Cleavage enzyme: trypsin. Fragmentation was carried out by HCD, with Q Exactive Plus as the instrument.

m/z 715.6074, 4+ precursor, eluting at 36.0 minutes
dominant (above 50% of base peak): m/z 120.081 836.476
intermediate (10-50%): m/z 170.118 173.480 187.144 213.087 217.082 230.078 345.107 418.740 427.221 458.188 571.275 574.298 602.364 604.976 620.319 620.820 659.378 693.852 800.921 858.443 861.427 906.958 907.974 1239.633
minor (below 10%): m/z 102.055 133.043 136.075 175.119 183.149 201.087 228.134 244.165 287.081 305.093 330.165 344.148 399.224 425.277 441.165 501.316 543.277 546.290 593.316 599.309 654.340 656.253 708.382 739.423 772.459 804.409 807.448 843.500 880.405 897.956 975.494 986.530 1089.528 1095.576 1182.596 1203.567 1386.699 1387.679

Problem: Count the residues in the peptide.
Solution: 24 residues in total.

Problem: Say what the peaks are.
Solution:
y2 +PK: 244.165
y4 +TR: 501.316
y5 +T: 602.364
y6 +H: 739.423
y7 +P: 836.476
y7^2: 418.740
y9 +C[Carbamidomethyl]V: 1095.576
y11 +GS: 1239.633
y11^2: 620.319
y12 +F: 1386.699
y12^2: 693.852
y13^2 +K[hydroxyisobutyryl]: 800.921
y15^2 +PD: 906.958
y15^3: 604.976
b2 +IN: 228.134
b4 +DD: 458.188
b5 +L: 571.275
y15-H2O^2: 897.956
b4-NH3: 441.165
a5: 543.277
internal PD: 213.087
internal SE: 217.082
internal ND: 230.078
internal GSC[Carbamidomethyl]-H2O: 287.081
internal GSC[Carbamidomethyl]: 305.093
internal DK[hydroxyisobutyryl]: 330.165
internal DDL: 344.148
internal NDD: 345.107
internal PDK[hydroxyisobutyryl]: 427.221
internal PHTTR: 593.316
immonium E: 102.055
immonium F: 120.081
immonium C(cam): 133.043
y11^2 iso1: 620.820

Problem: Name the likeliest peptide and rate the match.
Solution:
- INDDLISEFPDK[hydroxyisobutyryl]FGSC[Carbamidomethyl]VPHTTRPK: 0.90

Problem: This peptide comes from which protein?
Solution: Disks large homolog 2 (Dlg2, Q91XM9), residues 675 to 698.

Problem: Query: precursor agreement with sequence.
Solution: Using the theoretical m/z of 715.6050, one obtains an error of +3.4 ppm.

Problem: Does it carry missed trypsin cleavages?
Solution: Missed cleavages: none.

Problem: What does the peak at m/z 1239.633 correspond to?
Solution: m/z 1239.633 is due to y11, that is, the last 11 residues (GSCVPHTTRPK), charge 1+.